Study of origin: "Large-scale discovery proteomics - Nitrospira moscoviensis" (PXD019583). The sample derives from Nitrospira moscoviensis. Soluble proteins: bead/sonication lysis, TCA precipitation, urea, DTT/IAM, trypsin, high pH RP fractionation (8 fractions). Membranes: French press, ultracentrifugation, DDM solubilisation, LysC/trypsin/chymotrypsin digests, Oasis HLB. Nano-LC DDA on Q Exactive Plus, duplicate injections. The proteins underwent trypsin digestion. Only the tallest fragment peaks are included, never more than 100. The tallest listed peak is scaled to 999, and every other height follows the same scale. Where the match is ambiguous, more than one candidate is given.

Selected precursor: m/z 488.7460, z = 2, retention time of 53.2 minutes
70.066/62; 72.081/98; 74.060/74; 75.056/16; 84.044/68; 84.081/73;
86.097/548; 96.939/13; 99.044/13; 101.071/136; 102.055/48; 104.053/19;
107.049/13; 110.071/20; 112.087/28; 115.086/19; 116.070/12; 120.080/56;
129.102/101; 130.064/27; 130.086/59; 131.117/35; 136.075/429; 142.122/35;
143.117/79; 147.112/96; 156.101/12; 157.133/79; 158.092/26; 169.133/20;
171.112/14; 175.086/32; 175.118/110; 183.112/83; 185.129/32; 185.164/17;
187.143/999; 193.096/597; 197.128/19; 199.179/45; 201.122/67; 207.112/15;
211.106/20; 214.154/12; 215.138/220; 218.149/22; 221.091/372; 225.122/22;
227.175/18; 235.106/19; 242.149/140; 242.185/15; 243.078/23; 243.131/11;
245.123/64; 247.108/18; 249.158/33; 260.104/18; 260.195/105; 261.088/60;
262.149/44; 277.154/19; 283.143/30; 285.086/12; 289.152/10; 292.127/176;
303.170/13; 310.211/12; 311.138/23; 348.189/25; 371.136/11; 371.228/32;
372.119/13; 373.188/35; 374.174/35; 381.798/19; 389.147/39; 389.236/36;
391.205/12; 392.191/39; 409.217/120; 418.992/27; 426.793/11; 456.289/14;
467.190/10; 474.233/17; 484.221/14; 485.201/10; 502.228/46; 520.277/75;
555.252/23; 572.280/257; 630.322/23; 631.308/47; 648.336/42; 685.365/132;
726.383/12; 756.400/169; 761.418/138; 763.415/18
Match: GYALYFSR - 0.99
Modifications: none; Cleavages seen: 6 of 7; Protein match: 3-deoxy-manno-octulosonate cytidylyltransferase (kdsB, A0A0K2GFS3); Species: Nitrospira moscoviensis; Precursor neutral mass: 975.477 Da; Order not fixed by the main ion series: G1-Y2
Fragment assignments:
a2	193.096
imm L/I	86.097
imm Y	136.075
b2	221.091
y4	572.280
b3	292.127
y6	756.400
y5	685.365
y3	409.217
y1	175.118
int(AL-CO)	157.133
y2-NH3	245.123
imm F	120.080
y2	262.149
y3-NH3	392.191
int(LY-CO)	249.158
int(AL)	185.129
int(YF-CO)	283.143
imm R-NH3	112.087
y1-NH3	158.092
int(YAL)	348.189
int(YF)	311.138
y4-NH3	555.252
int(YA)	235.106
int(LY)	277.154
int(YA-CO)	207.112
y3-H2O	391.205
Probably mixed in: TLLQMELK, charge 2, m/z 488.28; its peaks: y1 147.112, b2 215.138, y2 260.195, y3 389.236, y4 520.277, y5 648.336, y6 761.418